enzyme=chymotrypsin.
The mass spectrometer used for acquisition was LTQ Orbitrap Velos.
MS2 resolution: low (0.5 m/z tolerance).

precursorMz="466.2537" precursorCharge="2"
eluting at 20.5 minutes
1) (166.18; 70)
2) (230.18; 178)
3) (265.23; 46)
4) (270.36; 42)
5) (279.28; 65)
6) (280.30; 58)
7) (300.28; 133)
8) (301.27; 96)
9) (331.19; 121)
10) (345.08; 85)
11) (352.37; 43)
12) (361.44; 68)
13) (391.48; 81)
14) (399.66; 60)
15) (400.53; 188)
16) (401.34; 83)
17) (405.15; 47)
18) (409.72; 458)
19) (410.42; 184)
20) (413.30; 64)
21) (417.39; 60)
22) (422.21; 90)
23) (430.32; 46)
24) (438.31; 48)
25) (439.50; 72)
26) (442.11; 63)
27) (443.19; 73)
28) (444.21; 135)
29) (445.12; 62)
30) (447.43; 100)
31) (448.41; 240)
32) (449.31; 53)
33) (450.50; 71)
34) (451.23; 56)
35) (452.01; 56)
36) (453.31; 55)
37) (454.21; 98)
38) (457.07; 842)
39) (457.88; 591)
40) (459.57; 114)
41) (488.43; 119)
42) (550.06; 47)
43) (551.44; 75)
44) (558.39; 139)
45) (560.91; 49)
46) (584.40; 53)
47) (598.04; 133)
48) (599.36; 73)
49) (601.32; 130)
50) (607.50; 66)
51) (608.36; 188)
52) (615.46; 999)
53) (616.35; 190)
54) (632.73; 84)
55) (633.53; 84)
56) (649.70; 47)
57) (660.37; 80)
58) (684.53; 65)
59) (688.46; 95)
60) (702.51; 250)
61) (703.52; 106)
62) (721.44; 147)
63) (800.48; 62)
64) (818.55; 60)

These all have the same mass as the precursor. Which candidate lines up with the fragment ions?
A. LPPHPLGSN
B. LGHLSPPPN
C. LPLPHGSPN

C, namely LPLPHGSPN. Matched b and y ion counts: 6 for A, 5 for B and 11 for C.

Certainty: confident, 99%
Matched peaks: 615.46 = b(6)+ | 457.07 = parent-H2O++ | 409.72 = y(8)++ | 702.51 = b(7)+ | 616.35 = b(6)+ isotope | 608.36 = y(6)+ | 230.18 = y(2)+ | 721.44 = y(7)+ | 558.39 = b(5)+ | 300.28 = y(3)-NH3+ | 703.52 = b(7)+ isotope | 684.53 = b(7)-H2O+ | 800.48 = y(8)-H2O+ | 818.55 = y(8)+